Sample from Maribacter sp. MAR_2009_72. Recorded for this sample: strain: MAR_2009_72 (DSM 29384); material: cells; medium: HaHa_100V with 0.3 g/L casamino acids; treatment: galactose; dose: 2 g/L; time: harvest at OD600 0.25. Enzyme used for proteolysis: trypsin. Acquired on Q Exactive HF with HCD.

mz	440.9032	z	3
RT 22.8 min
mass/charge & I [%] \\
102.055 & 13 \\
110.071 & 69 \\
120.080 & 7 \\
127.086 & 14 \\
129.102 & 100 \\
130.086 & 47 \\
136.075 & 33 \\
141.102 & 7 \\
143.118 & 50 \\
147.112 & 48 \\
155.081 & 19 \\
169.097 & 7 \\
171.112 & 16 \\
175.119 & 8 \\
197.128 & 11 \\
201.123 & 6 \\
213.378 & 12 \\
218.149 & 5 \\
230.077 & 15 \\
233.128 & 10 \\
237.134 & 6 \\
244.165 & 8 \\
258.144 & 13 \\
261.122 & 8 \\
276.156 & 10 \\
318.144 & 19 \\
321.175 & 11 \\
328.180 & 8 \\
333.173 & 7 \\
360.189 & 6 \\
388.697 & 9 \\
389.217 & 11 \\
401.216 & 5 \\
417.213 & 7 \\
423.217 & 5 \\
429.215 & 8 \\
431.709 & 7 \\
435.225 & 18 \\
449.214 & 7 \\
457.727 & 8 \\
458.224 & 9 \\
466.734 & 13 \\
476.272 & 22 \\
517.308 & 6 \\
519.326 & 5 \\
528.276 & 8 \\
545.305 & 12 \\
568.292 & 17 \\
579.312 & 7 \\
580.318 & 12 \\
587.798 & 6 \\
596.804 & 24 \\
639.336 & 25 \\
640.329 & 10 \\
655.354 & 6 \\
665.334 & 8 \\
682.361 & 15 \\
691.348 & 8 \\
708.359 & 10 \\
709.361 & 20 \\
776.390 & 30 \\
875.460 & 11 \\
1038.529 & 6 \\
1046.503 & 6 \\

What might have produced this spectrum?
KGPYVHYSLEK
P(correct): 0.99

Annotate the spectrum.
- 102.06: immonium E
- 110.07: immonium H
- 127.09: internal GP-CO
- 129.10: y1-H2O
- 130.09: y1-NH3
- 136.08: immonium Y
- 147.11: y1
- 155.08: internal GP
- 169.10: b2-NH3
- 201.12: internal SL
- 233.13: internal PY-CO
- 237.13: internal VH
- 258.14: y2-H2O
- 261.12: internal PY
- 276.16: y2
- 318.14: internal GPY
- 333.17: b6-NH3++
- 360.19: internal PYV
- 388.70: y6++
- 417.21: internal GPYV
- 423.22: b7++
- 429.22: b4-NH3
- 435.23: p-NH3+++
- 457.73: b8-H2O++
- 458.22: b8-NH3++
- 466.73: b8++
- 476.27: y4
- 528.28: b5-NH3
- 545.31: b5
- 568.29: y9++
- 587.80: b10++
- 596.80: y10++
- 639.34: y5
- 665.33: b6-NH3
- 682.36: b6
- 776.39: y6
- 875.46: y7
- 1038.53: y8

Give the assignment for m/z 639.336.
Assignment for m/z 639.336: y5, i.e. the last 5 residues (YSLEK), charge 1+.

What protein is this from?
Small ribosomal subunit protein uS19 (rpsS, A0A1H4N9Y8, Maribacter dokdonensis), residues 7 to 17; it is shared, with other genes numbering 1.

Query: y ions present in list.
y1, y2, y4, y5, y6, y7, y8, y9 and y10.